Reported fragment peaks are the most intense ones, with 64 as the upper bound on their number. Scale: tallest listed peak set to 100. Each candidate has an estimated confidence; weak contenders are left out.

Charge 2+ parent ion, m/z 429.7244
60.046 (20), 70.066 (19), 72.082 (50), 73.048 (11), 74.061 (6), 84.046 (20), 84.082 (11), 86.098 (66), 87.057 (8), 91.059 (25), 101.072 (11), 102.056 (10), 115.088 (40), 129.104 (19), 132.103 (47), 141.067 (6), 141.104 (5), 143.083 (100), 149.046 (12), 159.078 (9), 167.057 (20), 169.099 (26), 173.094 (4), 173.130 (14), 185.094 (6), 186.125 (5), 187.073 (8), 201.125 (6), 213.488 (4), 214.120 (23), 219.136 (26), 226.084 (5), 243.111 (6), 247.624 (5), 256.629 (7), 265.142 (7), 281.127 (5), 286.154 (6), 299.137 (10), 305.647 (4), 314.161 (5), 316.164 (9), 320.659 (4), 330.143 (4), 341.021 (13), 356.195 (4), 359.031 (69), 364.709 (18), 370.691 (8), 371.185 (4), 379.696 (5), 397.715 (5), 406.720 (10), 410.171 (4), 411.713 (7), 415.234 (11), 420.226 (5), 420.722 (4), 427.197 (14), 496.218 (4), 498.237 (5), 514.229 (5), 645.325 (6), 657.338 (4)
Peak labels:
y1 132.103
y2 219.136
y6 645.325
b2 143.083
b3 214.120
y2-H2O 201.125
a2 115.088
a3 186.125
p-H2O 2+ 420.722
internal PSN-H2O 281.127
internal PSN 299.137
internal SNQ 330.143
internal PSNQ 427.197
internal PSNQS 514.229
Imm-S 60.046
Imm-P 70.066
Imm-Q-NH3 84.046
Imm-L/I 86.098
Imm-N 87.057
Imm-Q 101.072
Interpretation: AAAPSNQSL, 0.90; or AAAGAGGSPSL, 0.05
PTMs: none
Precursor error: +11.6 ppm
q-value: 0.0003
From protein: TOM1-like protein 1 (TOM1L1, O75674)

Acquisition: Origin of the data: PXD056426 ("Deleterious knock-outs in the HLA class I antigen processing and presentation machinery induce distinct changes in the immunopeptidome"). Taxon: Homo sapiens. Sample details: strain: HAP1; material: cultured cells; extract: HLA class I immunopeptides (W6/32 immunoprecipitation). The samples were not digested with a protease. MS/MS on Q Exactive HF, fragmentation by HCD.